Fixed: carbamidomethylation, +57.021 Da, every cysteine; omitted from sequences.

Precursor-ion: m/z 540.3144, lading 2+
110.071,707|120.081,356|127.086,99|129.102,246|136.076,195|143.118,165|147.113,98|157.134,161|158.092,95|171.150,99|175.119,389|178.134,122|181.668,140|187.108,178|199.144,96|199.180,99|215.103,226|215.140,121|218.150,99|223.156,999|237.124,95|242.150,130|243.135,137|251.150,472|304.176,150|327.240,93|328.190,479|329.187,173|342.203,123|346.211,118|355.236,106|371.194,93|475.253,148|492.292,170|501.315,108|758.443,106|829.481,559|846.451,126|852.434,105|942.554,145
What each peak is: y1 +K = 147.11, y2 +A = 218.15, y3 +Q = 346.21, y4 +E = 475.25, y7 +GLI = 758.44, y8 +A = 829.48, y9 +I = 942.55, b2 +HI = 251.15, b5 +AGL = 492.29, y1-H2O = 129.10, y3-NH3 = 329.19, y6-H2O(2+) = 342.20, b3-H2O = 304.18, a2 = 223.16, IE-CO internal = 215.14, IAG internal = 242.15, IE internal = 243.14, IAGL internal = 355.24, IEQ internal = 371.19, imm. H = 110.07
Putative peptide: HIAGLIEQAK
P(correct): 99%
Other candidates: none in contention
Monoisotopic mass: 1078.6135 Da
Share of listed intensity explained: 59%
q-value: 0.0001
Protein's organism: Mycobacterium tuberculosis
Precursor neutral mass: 1078.614 Da

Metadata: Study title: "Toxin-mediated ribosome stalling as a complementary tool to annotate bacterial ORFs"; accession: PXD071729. The analysed material came from Mycobacterium tuberculosis H37Rv. The protease used was trypsin. Which instrument? Orbitrap Eclipse.